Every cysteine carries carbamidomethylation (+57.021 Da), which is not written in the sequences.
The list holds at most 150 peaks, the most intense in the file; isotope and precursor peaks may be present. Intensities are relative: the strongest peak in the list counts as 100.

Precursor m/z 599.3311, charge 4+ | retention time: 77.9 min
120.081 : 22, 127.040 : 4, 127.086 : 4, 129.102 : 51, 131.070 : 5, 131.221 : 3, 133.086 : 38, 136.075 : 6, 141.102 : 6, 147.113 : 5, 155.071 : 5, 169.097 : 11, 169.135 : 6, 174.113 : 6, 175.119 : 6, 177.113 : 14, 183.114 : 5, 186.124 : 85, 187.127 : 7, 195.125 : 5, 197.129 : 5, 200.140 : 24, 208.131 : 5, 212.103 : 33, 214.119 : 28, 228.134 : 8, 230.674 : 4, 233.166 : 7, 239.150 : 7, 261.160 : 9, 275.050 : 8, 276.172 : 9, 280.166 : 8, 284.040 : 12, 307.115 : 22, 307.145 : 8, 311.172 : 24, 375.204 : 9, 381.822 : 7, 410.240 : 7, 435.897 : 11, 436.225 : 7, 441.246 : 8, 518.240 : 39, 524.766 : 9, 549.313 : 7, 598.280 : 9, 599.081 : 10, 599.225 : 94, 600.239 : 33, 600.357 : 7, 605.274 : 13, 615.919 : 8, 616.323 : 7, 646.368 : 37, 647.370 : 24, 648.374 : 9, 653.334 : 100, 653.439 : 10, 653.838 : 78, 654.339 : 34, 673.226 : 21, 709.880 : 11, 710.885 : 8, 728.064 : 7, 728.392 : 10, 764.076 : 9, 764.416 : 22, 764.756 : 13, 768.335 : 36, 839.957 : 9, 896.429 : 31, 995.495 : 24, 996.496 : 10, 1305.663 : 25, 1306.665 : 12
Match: NVNIFKFIIPNVVKYSPNCK
Probability: 0.99
Mods: only the fixed ones | Calculated mass: 2393.2930 Da | Precursor mass error: +1.0 ppm | Explained intensity: 58% | Protein match: L-lactate dehydrogenase A chain (LDHA, P00338) | Residues: 113-132 | Order not fixed by the main ion series: N1-V2, N3-I4, F5-K6, F7-I8, P10-V12, P17-N18
Ions assigned:
m/z 120.081: immonium F
m/z 129.102: y1-18
m/z 136.075: immonium Y
m/z 147.113: y1
m/z 186.124: a2
m/z 187.127: a2 isotope
m/z 200.140: NI-28 internal
m/z 212.103: PN internal
m/z 214.119: b2
m/z 228.134: NI internal
m/z 233.166: IF-28 internal
m/z 261.160: IF internal
m/z 276.172: FK internal
m/z 307.145: y2
m/z 311.172: PNV internal
m/z 375.204: NIF internal
m/z 410.240: PNVV internal
m/z 435.897: y11^3+
m/z 441.246: b4
m/z 518.240: y4
m/z 605.274: y5
m/z 653.334: y11^2+
m/z 653.838: y11^2+ isotope
m/z 654.339: y11^2+ 2nd isotope
m/z 709.880: y12^2+
m/z 768.335: y6
m/z 839.957: y14^2+
m/z 896.429: y7
m/z 995.495: y8
m/z 996.496: y8 isotope
m/z 1305.663: y11
m/z 1306.665: y11 isotope

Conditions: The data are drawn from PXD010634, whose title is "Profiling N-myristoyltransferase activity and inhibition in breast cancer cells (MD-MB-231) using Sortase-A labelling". Material from Homo sapiens was analysed. Sample conditions: strain: MDA-MB-231; material: cell lysate; treatment: IMP-1088 (NMT inhibitor); dose: 100 nM; time: 24 h; medium: low-glucose DMEM with 10% FBS; extract: no SrtA control, biotin peptide enrichment. Enzymatic digestion was performed using trypsin. The mass spectrometer used was Q Exactive, with HCD as the fragmentation method.